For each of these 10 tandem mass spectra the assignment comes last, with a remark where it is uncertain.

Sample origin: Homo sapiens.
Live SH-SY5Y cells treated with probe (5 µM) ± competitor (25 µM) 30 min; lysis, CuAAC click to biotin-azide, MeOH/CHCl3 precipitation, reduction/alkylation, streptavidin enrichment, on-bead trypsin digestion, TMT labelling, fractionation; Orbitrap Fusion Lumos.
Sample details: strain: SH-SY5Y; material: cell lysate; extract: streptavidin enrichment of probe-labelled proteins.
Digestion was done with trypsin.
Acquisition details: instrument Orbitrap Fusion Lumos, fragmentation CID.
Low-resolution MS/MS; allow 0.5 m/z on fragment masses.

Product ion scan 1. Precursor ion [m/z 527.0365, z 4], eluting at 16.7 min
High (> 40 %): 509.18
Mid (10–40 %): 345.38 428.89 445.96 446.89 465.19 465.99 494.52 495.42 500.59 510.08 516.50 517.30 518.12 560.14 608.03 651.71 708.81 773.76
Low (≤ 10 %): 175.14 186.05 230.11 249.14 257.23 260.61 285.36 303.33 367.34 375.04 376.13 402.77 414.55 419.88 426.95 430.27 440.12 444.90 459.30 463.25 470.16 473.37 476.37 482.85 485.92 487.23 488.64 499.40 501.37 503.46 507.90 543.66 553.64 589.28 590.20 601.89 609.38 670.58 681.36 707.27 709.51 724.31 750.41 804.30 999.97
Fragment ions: 175.14 y1, 303.33 y2, 345.38 b4 2+, 459.30 b2, 465.19 y6 2+, 608.03 y9 2+, 651.71 y10 2+, 708.81 y11 2+, 804.30 b5
Match: TK[TMT6plex]ETDSPSTPGK[TMT6plex]DQR (99%)
Bond coverage: 7 of 14

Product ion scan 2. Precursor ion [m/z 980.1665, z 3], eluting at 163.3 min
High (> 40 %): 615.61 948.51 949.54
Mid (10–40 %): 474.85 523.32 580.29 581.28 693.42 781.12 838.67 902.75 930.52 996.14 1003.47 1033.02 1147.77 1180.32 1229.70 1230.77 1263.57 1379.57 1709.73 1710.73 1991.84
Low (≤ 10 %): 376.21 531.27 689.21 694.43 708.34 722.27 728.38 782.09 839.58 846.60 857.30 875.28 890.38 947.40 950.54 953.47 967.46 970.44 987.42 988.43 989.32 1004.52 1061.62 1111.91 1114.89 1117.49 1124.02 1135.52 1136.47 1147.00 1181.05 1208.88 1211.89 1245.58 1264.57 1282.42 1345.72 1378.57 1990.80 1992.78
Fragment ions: 376.21 y1, 474.85 y7 2+, 523.32 y2, 531.27 y8 2+, 580.29 y3, 581.28 y3 13C, 615.61 y10 2+, 693.42 y4, 694.43 y4 13C, 781.12 y13 2+, 838.67 y14 2+, 846.60 b15-H2O 2+, 857.30 b8-H2O, 875.28 b8, 902.75 y15 2+, 930.52 y7-H2O or b17-H2O 2+, 948.51 y7, 949.54 y7 13C, 970.44 b9-H2O, 988.43 b9, 989.32 b9 13C, 996.14 b18 2+, 1033.02 y17 2+, 1061.62 y8, 1111.91 y19 2+, 1117.49 b10-H2O, 1124.02 b21 2+, 1135.52 b10, 1136.47 b10 13C, 1147.00 y20 2+, 1180.32 b22 2+, 1208.88 b23 2+, 1229.70 y10, 1230.77 y10 13C, 1245.58 b11-H2O, 1263.57 b11, 1264.57 b11 13C, 1378.57 b12, 1709.73 b15, 1710.73 b15 13C, 1990.80 b18
Match: NEC[Carbamidomethyl]LEAGTLFQDPSFPAIPSALGFK[TMT6plex] (99%)
Bond coverage: 14 of 24

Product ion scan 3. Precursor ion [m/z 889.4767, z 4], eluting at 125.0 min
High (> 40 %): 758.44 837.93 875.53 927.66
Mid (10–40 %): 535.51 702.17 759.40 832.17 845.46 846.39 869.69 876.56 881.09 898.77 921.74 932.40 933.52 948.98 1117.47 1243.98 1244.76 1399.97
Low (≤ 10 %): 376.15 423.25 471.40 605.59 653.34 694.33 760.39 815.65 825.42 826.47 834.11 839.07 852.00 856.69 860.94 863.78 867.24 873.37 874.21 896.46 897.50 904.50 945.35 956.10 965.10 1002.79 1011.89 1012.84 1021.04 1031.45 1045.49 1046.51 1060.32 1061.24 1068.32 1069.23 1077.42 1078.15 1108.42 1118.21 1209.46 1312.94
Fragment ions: 376.15 y3, 423.25 y8 2+, 471.40 y4-H2O, 702.17 y11 2+, 758.44 y7, 759.40 y7 13C, 834.11 b15 2+, 837.93 b20 3+, 845.46 y8, 846.39 y8 13C, 875.53 b21 3+, 904.50 b22 3+, 932.40 y9, 933.52 b23 3+, 945.35 y15 2+, 1002.79 y16 2+, 1045.49 y10, 1077.42 b19 2+, 1117.47 y18 2+, 1209.46 b11
Match: IITHPNFNGNTLDNDIM[Oxidation]LIK[TMT6plex]LSSPATLNSR (90%)
Bond coverage: 10 of 29

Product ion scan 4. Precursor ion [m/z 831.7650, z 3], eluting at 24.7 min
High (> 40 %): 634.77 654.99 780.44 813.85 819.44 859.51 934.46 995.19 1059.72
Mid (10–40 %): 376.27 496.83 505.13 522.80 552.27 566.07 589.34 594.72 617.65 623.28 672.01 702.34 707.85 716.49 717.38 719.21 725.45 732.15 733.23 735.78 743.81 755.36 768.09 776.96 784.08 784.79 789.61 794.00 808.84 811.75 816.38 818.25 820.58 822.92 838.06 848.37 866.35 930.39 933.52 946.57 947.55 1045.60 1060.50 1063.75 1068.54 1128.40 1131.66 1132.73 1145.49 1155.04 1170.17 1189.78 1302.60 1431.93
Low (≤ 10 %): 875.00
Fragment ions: 376.27 y1, 505.13 y2, 594.72 b10 2+, 623.28 b11 2+, 716.49 b13 2+, 780.44 b14 2+, 819.44 y5, 820.58 y5 13C, 838.06 b15 2+, 859.51 b5, 875.00 y17 2+, 930.39 b17 2+, 934.46 y6, 946.57 b6, 995.19 b18 2+, 1059.72 b19 2+, 1131.66 b9, 1302.60 b12
Match: [TMT6plex]-K[TMT6plex]SAGGSGGAGGGEQN[Deamidated]GQEEK[TMT6plex] (98%)
Bond coverage: 13 of 19

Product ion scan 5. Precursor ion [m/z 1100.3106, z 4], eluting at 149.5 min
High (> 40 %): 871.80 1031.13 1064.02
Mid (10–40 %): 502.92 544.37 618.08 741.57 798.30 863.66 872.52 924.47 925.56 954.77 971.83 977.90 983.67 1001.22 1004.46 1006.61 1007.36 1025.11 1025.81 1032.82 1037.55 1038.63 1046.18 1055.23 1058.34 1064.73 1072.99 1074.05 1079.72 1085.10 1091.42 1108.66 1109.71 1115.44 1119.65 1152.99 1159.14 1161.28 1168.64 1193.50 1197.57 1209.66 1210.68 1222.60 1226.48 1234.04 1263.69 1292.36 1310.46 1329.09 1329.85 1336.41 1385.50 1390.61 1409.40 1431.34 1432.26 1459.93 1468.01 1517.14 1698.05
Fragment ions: 502.92 b8 2+, 798.30 b13 2+, 871.80 b14 2+, 924.47 y8, 925.56 y8 13C, 1004.46 b8, 1037.55 y9, 1038.63 y9 13C, 1064.02 b28 3+, 1108.66 y10, 1209.66 y11, 1210.68 y11 13C, 1310.46 b22 2+, 1329.09 y25 2+, 1517.14 y28 2+
Match: [TMT6plex]-AALPSHVVTM[Oxidation]LDNFPTNLHPMSQLSAAVTALNSESNFAR selected as M+1 (35%); [TMT6plex]-AALPSHVVTM[Oxidation]LDN[Deamidated]FPTNLHPMSQLSAAVTALNSESNFAR (30%); [TMT6plex]-AALPSHVVTM[Oxidation]LDNFPTN[Deamidated]LHPMSQLSAAVTALNSESNFAR (15%)

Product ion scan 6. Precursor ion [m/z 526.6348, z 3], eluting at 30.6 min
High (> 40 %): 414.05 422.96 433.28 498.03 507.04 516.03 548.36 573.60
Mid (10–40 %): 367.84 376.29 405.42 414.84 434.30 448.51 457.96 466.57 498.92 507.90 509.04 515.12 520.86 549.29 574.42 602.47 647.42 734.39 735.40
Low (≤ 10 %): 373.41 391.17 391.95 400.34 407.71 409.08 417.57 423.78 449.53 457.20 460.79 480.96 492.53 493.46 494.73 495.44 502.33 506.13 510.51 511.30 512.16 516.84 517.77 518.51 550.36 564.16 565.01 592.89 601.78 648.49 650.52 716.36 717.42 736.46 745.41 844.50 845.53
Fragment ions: 367.84 y5 2+, 376.29 y1, 417.57 y6 2+, 422.96 b6 2+, 433.28 y2, 434.30 y2 13C, 460.79 y7 2+, 466.57 b7 2+, 516.03 b8 2+, 517.77 y8 2+, 520.86 precursor-H2O 3+, 548.36 y3, 549.29 y3 13C, 573.60 b9 2+, 647.42 y4, 734.39 y5, 735.40 y5 13C, 745.41 b5, 844.50 b6
Match: K[TMT6plex]GENSVSVDGK[TMT6plex] (80%); [TMT6plex]-KGENSVSVDGK[TMT6plex] (15%)
The doubt is over which residue is modified.

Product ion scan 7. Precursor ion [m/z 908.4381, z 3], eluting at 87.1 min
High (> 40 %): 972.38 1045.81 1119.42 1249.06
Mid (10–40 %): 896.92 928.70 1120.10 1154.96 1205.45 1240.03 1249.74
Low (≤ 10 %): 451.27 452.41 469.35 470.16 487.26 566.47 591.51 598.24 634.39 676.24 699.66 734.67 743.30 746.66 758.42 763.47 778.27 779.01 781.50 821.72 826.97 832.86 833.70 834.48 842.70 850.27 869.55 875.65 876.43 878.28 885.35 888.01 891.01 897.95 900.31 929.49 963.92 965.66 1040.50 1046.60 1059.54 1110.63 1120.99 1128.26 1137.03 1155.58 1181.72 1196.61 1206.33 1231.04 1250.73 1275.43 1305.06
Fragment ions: 451.27 y3, 452.41 y3 13C, 487.26 b5, 591.51 y7 2+, 743.30 y10 2+, 781.50 b7, 842.70 y12 2+, 928.70 y14 2+, 972.38 y15 2+, 1040.50 b10, 1045.81 y16 2+, 1119.42 y17 2+, 1137.03 b19 2+, 1154.96 y18 2+, 1205.45 y19 2+, 1240.03 y20-NH3 2+ or y20-H2O 2+, 1249.06 y20 2+
Match: VQSTAFFSGDQASTDK[TMT6plex]EEDYIR (99%)
Bond coverage: 11 of 21

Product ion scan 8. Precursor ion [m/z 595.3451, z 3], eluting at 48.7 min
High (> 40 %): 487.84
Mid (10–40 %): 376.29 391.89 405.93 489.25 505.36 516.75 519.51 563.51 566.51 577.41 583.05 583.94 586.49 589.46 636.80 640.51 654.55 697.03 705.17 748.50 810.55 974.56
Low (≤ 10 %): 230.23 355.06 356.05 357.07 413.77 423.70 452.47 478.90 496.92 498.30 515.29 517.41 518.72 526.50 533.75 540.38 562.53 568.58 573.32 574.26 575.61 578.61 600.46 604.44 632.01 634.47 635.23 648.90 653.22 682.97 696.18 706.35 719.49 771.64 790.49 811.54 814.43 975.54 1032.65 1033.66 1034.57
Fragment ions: 376.29 y1, 405.93 b5 2+, 478.90 y6-H2O 2+, 487.84 y6 2+, 505.36 y2, 589.46 precursor-H2O 3+, 600.46 b3, 634.47 y3, 640.51 b9 2+, 705.17 b10 2+, 748.50 y4, 771.64 y9 2+, 810.55 b5, 811.54 b5 13C, 974.56 y6, 975.54 y6 13C
Match: LEK[TMT6plex]PLPENEEK[TMT6plex] (99%)
Bond coverage: 7 of 10

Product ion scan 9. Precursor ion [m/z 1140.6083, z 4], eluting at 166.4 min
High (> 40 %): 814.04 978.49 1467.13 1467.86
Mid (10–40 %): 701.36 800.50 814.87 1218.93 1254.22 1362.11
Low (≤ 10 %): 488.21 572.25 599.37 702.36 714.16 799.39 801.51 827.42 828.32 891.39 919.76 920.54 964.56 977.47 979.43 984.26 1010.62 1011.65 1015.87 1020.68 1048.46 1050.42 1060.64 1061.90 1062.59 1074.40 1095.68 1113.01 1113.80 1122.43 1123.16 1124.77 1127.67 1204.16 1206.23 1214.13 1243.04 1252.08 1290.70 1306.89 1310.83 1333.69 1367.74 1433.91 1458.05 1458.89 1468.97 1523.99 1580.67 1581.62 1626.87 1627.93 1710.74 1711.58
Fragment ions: 572.25 b4, 701.36 b5, 702.36 b5 13C, 800.50 b6, 801.51 b6 13C, 814.04 b13 2+, 978.49 y27 3+, 984.26 y18 2+, 1010.62 b8, 1218.93 y22 2+, 1254.22 y23 2+, 1362.11 y25 2+, 1467.13 y27 2+, 1626.87 b13, 1627.93 b13 13C
Match: [TMT6plex]-AAAEEVPIEPYNIPLSQAEVIQEGSDVTLVAWGTQVHVIR selected as M+1 (85%)
Bond coverage: 9 of 39

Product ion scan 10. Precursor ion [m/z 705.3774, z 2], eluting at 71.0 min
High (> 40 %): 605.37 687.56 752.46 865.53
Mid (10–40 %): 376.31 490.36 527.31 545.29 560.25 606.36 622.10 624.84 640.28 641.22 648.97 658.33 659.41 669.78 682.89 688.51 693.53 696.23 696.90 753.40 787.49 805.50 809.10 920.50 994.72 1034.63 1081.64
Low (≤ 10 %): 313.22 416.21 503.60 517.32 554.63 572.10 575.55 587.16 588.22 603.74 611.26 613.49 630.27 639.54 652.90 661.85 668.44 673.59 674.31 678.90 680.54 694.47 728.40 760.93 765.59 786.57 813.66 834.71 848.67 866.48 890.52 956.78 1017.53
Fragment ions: 376.31 y1, 416.21 b4, 490.36 y2, 517.32 a5, 527.31 b5-H2O, 545.29 b5, 605.37 y3, 606.36 y3 13C, 648.97 y9 2+, 658.33 b6, 696.23 precursor-H2O 2+, 752.46 y4, 753.40 y4 13C, 787.49 b7-H2O, 805.50 b7, 865.53 y5, 866.48 y5 13C, 920.50 b8, 994.72 y6, 1017.53 b9-NH3, 1034.63 b9, 1081.64 y7
Match: ISQSELFDNK[TMT6plex] (99%)
Bond coverage: 8 of 9